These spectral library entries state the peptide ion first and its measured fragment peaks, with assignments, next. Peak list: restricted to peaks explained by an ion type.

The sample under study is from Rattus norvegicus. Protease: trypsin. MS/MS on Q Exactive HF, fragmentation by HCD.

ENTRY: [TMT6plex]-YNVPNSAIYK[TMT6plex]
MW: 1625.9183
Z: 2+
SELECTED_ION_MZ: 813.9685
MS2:
1021.5895 : 1000 "y7" / 606.3463 : 833 "b3"
230.1706 : 625 "tag ion" / 507.2776 : 600 "b2"
578.3508 : 449 "a3" / 376.2763 : 406 "y1"
539.3401 : 345 "y2" / 393.2335 : 270 "b1"
805.4581 : 245 "precursor-17^2" / 652.4278 : 135 "y3"
1234.7053 : 135 "y9" / 1088.5984 : 120 "b8"
975.5126 : 109 "b7" / 804.9675 : 96 "precursor-18^2"
365.2387 : 93 "a1" / 1120.6648 : 76 "y8"
810.5057 : 69 "y5" / 1251.6484 : 66 "b9"
723.4581 : 63 "y4" / 479.2804 : 47 "a2"
370.1711 : 45 "internal PNSA" / 904.4672 : 45 "b6"
924.5322 : 44 "y6" / 136.0758 : 42 "Imm-Y"
511.2964 : 32 "y7^2" / 1004.5688 : 32 "y7-17"
483.2571 : 32 "internal PNSAI" / 1003.5711 : 29 "y7-18"
817.4510 : 28 "b5" / 212.1024 : 22 "internal PN"
How sure: 99%

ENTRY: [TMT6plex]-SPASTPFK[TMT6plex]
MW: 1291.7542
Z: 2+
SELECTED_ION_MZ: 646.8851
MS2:
230.1705 : 1000 "tag ion" / 376.2762 : 794 "y1"
317.2027 : 498 "b1" / 976.5690 : 393 "y7"
620.4005 : 357 "y3" / 637.8784 : 176 "precursor-18^2"
673.3712 : 168 "b5" / 289.2065 : 150 "a1"
655.3574 : 85 "b5-18" / 808.4687 : 79 "y5"
572.3192 : 70 "b4" / 485.2887 : 69 "b3"
457.2968 : 68 "a3" / 523.3414 : 48 "y2"
721.4446 : 48 "y4"
How sure: 99%

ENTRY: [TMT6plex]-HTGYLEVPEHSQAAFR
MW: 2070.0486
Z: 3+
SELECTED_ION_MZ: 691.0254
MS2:
1042.5088 : 1000 "y9" / 930.4915 : 744 "b6"
521.7577 : 548 "y9^2" / 230.1704 : 515 "tag ion"
465.7495 : 502 "b6^2" / 688.3624 : 386 "b4"
679.3511 : 360 "y6" / 110.0718 : 343 "Imm-H"
1029.5583 : 308 "b7" / 408.7092 : 273 "y7^2"
175.1190 : 263 "y1" / 816.4125 : 255 "y7"
344.6846 : 222 "b4^2" / 401.2263 : 221 "b5^2"
801.4454 : 186 "b5" / 945.4538 : 163 "y8"
592.3183 : 150 "y5" / 136.0761 : 141 "Imm-Y"
399.7079 : 118 "y7-18^2" / 102.0557 : 103 "Imm-E"
367.2314 : 102 "b1" / 571.2952 : 101 "y10^2"
1001.5651 : 95 "a7" / 525.2985 : 90 "b3"
1141.5903 : 82 "y10" / 199.1092 : 81 "internal PE-28"
364.1635 : 70 "internal PEH" / 243.1353 : 69 "internal LE"
1255.6571 : 56 "b9" / 263.1547 : 52 "b3^2"
515.2842 : 52 "b7^2" / 1025.4950 : 51 "y9-17"
512.7536 : 46 "y9-18^2" / 468.2775 : 45 "b2"
902.4921 : 45 "a6" / 464.2591 : 43 "y4"
227.1031 : 43 "internal PE" / 1270.6307 : 41 "y11"
839.9194 : 41 "b13^2" / 619.3181 : 36 "b9-18^2"
322.1866 : 35 "y2" / 120.0815 : 33 "Imm-F"
How sure: 99%

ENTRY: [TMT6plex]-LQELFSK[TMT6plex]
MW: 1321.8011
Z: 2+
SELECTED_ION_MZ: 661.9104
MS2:
376.2762 : 1000 "y1" / 230.1705 : 936 "tag ion"
120.0811 : 578 "Imm-F" / 343.2548 : 462 "b1"
315.2602 : 179 "a1" / 600.3563 : 111 "b3"
102.0556 : 110 "Imm-E" / 101.0715 : 97 "Imm-Q"
463.3091 : 95 "y2" / 610.3795 : 78 "y3"
980.5661 : 77 "y6" / 723.4659 : 69 "y4"
471.3132 : 65 "b2"
How sure: 99%

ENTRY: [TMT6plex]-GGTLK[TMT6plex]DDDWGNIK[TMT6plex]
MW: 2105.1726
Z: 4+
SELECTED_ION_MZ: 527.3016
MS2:
376.2768 : 1000 "y1" / 630.8464 : 857 "b8^2"
159.0919 : 574 "Imm-W" / 230.1703 : 368 "tag ion"
489.3613 : 288 "y2" / 809.4204 : 280 "b11^2"
573.3333 : 236 "b7^2" / 643.3994 : 216 "y4-17"
458.3057 : 181 "b5^2" / 752.3947 : 178 "b10^2"
660.4218 : 138 "y4" / 603.4019 : 120 "y3"
515.8201 : 96 "b6^2" / 445.2609 : 93 "b3"
586.3765 : 77 "y3-17" / 472.7525 : 64 "y6-17^2"
How sure: 99%

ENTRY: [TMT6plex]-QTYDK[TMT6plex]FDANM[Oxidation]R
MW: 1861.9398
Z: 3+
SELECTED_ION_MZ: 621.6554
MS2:
600.3220 : 1000 "precursor-64^3" / 678.8658 : 204 "b7^2"
230.1705 : 146 "tag ion" / 531.7997 : 88 "y7-64^2"
737.3687 : 83 "b4" / 175.1193 : 67 "y1"
358.2314 : 41 "b1" / 507.2316 : 41 "y4"
563.7974 : 32 "y7^2" / 771.4072 : 31 "b9^2"
714.3806 : 30 "b8^2" / 547.8184 : 23 "b5^2"
158.0923 : 23 "y1-17" / 459.2776 : 23 "b2"
615.6533 : 21 "precursor-18^3" / 112.0874 : 19 "Imm-R-17"
330.2357 : 16 "a1" / 136.0764 : 15 "Imm-Y"
120.0812 : 13 "Imm-F"
How sure: 99%